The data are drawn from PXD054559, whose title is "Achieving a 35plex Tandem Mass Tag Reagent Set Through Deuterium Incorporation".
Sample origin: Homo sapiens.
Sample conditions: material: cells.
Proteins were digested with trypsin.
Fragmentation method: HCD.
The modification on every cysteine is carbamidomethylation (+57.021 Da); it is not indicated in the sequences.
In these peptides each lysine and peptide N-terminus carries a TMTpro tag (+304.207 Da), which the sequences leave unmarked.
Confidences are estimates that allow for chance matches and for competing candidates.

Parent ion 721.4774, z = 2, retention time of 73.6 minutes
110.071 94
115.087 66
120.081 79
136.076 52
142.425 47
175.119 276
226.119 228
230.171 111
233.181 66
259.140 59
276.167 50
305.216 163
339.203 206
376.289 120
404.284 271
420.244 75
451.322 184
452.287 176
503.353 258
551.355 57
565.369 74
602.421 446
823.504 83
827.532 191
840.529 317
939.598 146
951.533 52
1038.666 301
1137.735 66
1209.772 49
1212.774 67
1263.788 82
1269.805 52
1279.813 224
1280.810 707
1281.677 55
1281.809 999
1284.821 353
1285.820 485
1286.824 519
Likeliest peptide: VVVPQIIITR
Certainty: 99%
Other possibilities: none found
Modified residues: only the fixed ones; Precursor error: +3.4 ppm; Neutral mass: 1440.940 Da; Order not fixed by the main ion series: P4-Q5
What each peak is:
y1 175.119
y2-NH3 259.140
y2 276.167
intact tag 305.216
internal-PQI 339.203
a1 376.289
b1 404.284
internal-PQII 452.287
b2 503.353
internal-PQIII 565.369
b3 602.421
y7-NH3 823.504
b5 827.532
y7 840.529
y8 939.598
y9 1038.666